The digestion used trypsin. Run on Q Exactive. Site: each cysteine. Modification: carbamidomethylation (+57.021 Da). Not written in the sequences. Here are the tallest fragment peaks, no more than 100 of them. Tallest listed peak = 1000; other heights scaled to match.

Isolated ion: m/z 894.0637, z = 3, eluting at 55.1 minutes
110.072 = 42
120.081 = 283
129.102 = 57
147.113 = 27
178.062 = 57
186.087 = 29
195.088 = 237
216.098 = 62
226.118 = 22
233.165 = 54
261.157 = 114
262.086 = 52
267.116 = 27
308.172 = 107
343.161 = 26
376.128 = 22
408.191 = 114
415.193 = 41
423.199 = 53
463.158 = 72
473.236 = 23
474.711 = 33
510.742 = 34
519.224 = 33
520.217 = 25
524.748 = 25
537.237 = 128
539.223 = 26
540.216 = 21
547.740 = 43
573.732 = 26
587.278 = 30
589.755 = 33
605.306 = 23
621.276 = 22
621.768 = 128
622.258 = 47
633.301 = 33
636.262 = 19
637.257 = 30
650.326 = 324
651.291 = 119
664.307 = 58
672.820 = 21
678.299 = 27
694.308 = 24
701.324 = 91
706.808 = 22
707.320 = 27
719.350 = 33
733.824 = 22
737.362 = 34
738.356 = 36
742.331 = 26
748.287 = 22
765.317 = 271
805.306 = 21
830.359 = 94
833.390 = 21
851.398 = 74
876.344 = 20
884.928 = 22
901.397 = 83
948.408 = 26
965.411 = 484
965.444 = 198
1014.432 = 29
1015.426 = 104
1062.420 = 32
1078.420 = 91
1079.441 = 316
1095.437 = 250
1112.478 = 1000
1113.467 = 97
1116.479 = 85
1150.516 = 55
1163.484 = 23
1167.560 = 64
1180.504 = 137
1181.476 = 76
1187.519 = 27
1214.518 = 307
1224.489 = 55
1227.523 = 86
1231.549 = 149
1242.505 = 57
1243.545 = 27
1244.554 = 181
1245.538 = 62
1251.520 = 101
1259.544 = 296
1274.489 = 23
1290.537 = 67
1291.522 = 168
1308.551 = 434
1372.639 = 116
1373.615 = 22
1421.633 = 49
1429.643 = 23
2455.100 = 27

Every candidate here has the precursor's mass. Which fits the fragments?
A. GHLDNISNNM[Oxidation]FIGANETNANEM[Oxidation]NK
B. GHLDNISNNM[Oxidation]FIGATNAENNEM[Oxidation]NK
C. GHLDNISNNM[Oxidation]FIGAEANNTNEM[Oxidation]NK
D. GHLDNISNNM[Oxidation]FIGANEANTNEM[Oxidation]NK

Answer: B, GHLDNISNNM[Oxidation]FIGATNAENNEM[Oxidation]NK. Looking at matched b and y ions, we get 20 for A, 24 for B, 20 for C and 20 for D.

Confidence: 99%
Peak annotations:
b10	1112.478
y8	965.411
y12	1308.551
b6	650.326
y9	1079.441
b11	1259.544
imm. F	120.081
y6	765.317
b10-17	1095.437
b2	195.088
b9	965.444
y12-64	1244.554
y12-17	1291.522
a11	1231.549
y10	1180.504
b11-17(2+)	621.768
b5	537.237
b12	1372.639
y2	261.157
y3	408.191
b3	308.172
y11	1251.520
y7-64	830.359
y6-64	701.324
y8-64	901.397
b8	851.398
SNNM[Oxidation] internal	463.158
y12-18	1290.537
TN internal	216.098
y1-18	129.102
b11-17	1242.505
b4	423.199
NM[Oxidation] internal	262.086
y13	1421.633
b10-18(2+)	547.740
imm. H	110.072
b7	737.362
b6-17	633.301
b7-18	719.350
b9-17(2+)	474.711
b5-18	519.224
y9-17	1062.420
y5-64	587.278
NA internal	186.087
b12-17(2+)	678.299
y1	147.113
y22(2+)	1243.545
LDN internal	343.161
b9-17	948.408
b14-17(2+)	742.331
b5-17	520.217
y4-64	473.236
y10-17	1163.484
b13	1429.643
b13-17(2+)	706.808
b11-18(2+)	621.276
y6-17	748.287
NNM[Oxidation] internal	376.128
y9(2+)	540.216
b8-18	833.390
y7-18	876.344